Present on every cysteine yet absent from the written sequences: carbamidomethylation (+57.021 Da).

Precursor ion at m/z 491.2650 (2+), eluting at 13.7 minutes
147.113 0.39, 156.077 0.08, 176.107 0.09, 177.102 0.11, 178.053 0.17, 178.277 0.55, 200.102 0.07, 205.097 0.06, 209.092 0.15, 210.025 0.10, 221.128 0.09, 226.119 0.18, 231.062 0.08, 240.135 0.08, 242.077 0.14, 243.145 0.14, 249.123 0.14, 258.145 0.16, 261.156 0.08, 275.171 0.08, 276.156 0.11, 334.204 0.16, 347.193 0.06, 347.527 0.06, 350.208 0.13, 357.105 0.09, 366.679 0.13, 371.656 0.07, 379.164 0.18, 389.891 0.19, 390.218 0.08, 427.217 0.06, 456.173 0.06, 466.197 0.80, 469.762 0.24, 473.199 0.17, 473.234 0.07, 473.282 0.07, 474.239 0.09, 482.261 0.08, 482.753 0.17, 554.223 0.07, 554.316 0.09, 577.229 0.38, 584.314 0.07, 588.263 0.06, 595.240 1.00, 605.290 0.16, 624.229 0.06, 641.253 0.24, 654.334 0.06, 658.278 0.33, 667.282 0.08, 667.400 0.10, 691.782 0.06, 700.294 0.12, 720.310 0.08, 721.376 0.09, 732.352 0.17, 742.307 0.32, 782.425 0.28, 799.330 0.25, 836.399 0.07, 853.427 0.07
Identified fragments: 147.113 y1 +K | 261.156 y2 +N | 554.316 y4 +RH | 667.400 y5 +I | 334.204 y5++ | 782.425 y6 +D | 200.102 b2 +[Carbamyl]-GV | 584.314 b5 +DIR | 721.376 b6 +H | 243.145 y2-H2O | 482.261 precursor-H2O++ | 482.753 precursor-NH3++
Assignment: [Carbamyl]-GVDIRHNK [80%]

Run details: The study's record names Homo sapiens and Mus musculus. Proteins were cut into peptides with trypsin. Tandem mass spectra were obtained on Orbitrap Fusion Lumos by means of HCD fragmentation.